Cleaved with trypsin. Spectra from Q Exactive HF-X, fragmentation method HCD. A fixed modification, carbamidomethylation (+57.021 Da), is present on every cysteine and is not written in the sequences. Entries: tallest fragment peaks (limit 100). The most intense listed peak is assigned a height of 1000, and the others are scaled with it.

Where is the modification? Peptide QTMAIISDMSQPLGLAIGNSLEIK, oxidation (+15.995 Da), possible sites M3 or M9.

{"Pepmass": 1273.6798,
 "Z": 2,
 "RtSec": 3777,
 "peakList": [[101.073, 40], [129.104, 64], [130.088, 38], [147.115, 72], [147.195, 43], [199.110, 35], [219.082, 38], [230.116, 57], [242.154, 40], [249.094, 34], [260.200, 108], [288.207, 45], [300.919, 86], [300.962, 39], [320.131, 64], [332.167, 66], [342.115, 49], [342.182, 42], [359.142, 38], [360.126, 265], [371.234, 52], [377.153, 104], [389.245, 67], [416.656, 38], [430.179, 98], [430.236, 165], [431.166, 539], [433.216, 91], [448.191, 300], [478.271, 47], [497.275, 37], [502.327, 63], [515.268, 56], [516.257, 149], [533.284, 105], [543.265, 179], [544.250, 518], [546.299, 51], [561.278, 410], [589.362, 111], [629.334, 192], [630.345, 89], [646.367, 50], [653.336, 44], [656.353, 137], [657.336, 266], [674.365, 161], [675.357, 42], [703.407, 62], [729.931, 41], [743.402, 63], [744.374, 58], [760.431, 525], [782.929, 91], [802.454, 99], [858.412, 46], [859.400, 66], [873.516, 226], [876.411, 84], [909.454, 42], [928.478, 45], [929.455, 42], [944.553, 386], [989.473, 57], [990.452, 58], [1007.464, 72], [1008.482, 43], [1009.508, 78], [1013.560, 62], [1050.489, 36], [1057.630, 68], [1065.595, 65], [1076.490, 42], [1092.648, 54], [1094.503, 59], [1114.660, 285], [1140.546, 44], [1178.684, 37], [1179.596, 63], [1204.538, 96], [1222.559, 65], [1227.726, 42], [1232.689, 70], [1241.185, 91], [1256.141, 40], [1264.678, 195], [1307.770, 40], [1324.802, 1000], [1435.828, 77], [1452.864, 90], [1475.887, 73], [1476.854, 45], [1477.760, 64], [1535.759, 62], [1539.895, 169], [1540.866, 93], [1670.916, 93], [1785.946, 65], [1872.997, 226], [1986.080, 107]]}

The site that agrees with b4 at 448.191, b5 at 561.278 and y18 at 1872.997 is M3 and not M9. M3 carries the modification: QTM(+15.99)AIISDMSQPLGLAIGNSLEIK.

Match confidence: 0.99
Assignments: y1 147.115 | y2 260.200 | y3 389.245 | y4 502.327 | y5 589.362 | y6 703.407 | y7 760.431 | y8 873.516 | y9 944.553 | y10 1057.630 | y11 1114.660 | y13 1324.802 | y14 1452.864 | y15 1539.895 | y18 1872.997 | y19 1986.080 | b2 230.116 | b3 377.153 | b4 448.191 | b5 561.278 | b6 674.365 | b9 1007.464 | b10 1094.503 | b11 1222.559 | y1-H2O 129.104 | y1-NH3 130.088 | y3-H2O 371.234 | y7-NH3 743.402 | y13-NH3 1307.770 | y14-NH3 1435.828 | b3-H2O 359.142 | b3-NH3 360.126 | b4-H2O 430.179 | b4-NH3 431.166 | b5-CH4SO 497.275 | b5-H2O 543.265 | b5-NH3 544.250 | b6-H2O 656.353 | b6-NH3 657.336 | b7-NH3 744.374 | b8-H2O 858.412 | b8-NH3 859.400 | b10-H2O 1076.490 | b11-H2O 1204.538 | a1 101.073 | a5 533.284 | a6 646.367 | precursor-H2O 2+ 1264.678 | internal-M(+15.99)A 219.082 | internal-GLA 242.154 | internal-TM(+15.99) 249.094 | internal-TM(+15.99)A 320.131 | internal-M(+15.99)AI 332.167 | internal-TM(+15.99)AI 433.216